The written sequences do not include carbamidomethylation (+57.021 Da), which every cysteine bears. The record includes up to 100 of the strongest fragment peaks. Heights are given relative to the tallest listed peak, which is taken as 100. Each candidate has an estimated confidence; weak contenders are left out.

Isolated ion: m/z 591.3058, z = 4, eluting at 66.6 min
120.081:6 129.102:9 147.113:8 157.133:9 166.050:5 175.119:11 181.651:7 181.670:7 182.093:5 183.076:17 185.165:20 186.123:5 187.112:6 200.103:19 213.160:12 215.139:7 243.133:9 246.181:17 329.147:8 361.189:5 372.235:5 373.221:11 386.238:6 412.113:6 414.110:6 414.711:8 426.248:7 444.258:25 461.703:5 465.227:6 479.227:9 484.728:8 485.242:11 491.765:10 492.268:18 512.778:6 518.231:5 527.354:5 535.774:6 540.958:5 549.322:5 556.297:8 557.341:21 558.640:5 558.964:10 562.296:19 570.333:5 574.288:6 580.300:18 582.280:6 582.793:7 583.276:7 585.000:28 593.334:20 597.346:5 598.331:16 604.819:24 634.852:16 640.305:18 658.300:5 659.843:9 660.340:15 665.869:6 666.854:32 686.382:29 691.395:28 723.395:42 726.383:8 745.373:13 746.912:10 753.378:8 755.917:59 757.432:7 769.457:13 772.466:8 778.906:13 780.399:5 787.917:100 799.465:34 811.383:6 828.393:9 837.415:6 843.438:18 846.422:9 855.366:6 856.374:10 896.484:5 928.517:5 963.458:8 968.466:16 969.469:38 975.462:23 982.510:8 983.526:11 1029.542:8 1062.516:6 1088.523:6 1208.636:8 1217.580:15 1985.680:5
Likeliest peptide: ALSAAGNGDAVVQPSGAGIHEVDVK, very likely
Chemical formula: C100H164N30O36
Bond coverage: 8 of 24
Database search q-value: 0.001
Neutral mass: 2361.194 Da
Fragment matches:
129.10 → y1-H2O+
147.11 → y1+
157.13 → a2+
246.18 → y2+
512.78 → y10++
556.30 → y11++
604.82 → y12++
659.84 → y13-H2O++
660.34 → y13-NH3++
726.38 → y6+
828.39 → b10+
896.48 → y8+
1208.64 → y12+

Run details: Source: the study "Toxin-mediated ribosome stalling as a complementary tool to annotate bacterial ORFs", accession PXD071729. Sample from Mycobacterium tuberculosis H37Rv. The peptides result from digestion with trypsin. Spectrometer: Orbitrap Eclipse.